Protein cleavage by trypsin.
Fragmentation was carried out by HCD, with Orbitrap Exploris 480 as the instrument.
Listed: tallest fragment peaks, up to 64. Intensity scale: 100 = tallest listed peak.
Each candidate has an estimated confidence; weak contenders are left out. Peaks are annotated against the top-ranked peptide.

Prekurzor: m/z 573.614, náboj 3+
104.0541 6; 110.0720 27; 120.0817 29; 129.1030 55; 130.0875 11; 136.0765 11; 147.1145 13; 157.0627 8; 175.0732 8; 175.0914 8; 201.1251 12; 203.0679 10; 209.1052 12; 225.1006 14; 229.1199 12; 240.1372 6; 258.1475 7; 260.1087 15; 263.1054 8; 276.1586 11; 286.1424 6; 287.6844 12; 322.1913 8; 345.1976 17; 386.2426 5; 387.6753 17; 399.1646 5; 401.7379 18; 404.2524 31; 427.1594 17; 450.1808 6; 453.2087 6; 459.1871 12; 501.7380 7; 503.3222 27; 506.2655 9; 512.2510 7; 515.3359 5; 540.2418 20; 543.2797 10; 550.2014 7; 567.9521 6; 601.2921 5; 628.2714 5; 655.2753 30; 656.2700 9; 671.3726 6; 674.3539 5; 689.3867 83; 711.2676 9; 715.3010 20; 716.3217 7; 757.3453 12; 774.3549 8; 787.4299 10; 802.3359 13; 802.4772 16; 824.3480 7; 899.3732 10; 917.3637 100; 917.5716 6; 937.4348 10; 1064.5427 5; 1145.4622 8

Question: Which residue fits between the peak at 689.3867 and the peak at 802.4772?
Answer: The spacing comes out at 113.0905. That corresponds to leucine or isoleucine (L/I), residue mass 113.0841.

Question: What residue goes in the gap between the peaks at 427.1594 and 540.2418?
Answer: It works out to 113.0824, which fits leucine or isoleucine (L/I) (residue mass 113.0841).

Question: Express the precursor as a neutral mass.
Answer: Using (m/z − 1.00728) × 3, the mass is 1717.820 Da.

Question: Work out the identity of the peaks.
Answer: 110.0720 = imm(H), 120.0817 = imm(F), 129.1030 = y_1-H2O, 130.0875 = y_1-NH3, 147.1145 = y_1, 175.0732 = a_2, 201.1251 = LD-CO internal, 203.0679 = b_2, 225.1006 = SH internal, 229.1199 = LD internal, 258.1475 = y_2-H2O, 263.1054 = DF internal, 276.1586 = y_2, 286.1424 = DAV internal, 287.6844 = y_5++, 345.1976 = y_6++, 386.2426 = y_3-H2O, 399.1646 = a_4, 401.7379 = y_7++, 404.2524 = y_3, 427.1594 = b_4, 450.1808 = b_8-H2O++, 453.2087 = DSHL internal, 459.1871 = b_8++, 503.3222 = y_4, 506.2655 = y_13+++, 512.2510 = a_5, 540.2418 = b_5, 655.2753 = b_6, 671.3726 = y_6-H2O, 689.3867 = y_6, 802.3359 = b_7, 802.4772 = y_7, 899.3732 = b_8-H2O, 917.3637 = b_8, 1064.5427 = y_9, 1145.4622 = b_10

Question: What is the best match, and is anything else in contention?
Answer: SDSHLDFDLDAVKEK - 99%